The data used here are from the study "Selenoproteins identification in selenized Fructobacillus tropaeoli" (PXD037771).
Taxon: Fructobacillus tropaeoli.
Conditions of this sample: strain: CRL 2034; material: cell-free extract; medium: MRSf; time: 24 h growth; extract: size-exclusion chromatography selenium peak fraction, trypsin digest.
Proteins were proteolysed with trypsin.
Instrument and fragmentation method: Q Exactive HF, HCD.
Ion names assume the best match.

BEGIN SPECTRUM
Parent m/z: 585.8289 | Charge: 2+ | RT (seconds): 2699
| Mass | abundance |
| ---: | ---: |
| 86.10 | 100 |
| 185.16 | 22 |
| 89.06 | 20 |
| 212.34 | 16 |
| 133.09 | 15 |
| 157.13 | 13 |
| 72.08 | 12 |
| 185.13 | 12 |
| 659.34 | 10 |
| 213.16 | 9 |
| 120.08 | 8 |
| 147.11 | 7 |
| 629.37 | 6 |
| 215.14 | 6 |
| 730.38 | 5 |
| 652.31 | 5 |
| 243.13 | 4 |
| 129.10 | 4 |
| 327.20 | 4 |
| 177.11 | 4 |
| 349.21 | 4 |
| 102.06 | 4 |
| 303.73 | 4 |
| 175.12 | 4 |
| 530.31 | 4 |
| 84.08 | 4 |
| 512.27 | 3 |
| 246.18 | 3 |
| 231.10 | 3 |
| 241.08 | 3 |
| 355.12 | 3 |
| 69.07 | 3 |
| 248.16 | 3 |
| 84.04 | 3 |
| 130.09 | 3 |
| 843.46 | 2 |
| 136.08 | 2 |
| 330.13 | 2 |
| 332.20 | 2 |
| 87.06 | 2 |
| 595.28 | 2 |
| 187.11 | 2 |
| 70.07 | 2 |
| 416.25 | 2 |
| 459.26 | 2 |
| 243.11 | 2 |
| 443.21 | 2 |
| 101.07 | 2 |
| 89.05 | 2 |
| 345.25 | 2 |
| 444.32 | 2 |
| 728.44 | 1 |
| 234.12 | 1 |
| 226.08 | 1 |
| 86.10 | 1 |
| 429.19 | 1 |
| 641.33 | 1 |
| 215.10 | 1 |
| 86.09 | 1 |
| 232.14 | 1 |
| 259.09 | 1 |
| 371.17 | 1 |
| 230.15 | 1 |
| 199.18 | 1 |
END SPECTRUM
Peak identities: 72.08: immonium V; 84.04: immonium Q-NH3; 86.10: immonium L/I; 101.07: immonium Q; 175.12: y1; 185.16: a2; 187.11: VD-CO internal; 213.16: b2; 215.10: VD internal; 330.13: VDD internal; 443.21: b4; 459.26: y4; 530.31: y5; 629.37: y6; 728.44: y7; 843.46: y8
Candidate: IVDDVVAQGVR - almost certain, 99%
Chemical formula: C50H87N15O17
Calculated monoisotopic mass: 1169.6404 Da
Backbone bonds with an ion: 7 of 10
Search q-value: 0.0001
Precursor neutral mass: 1169.643 Da
Order not shown by the fragments: I1-V2, Q8-V10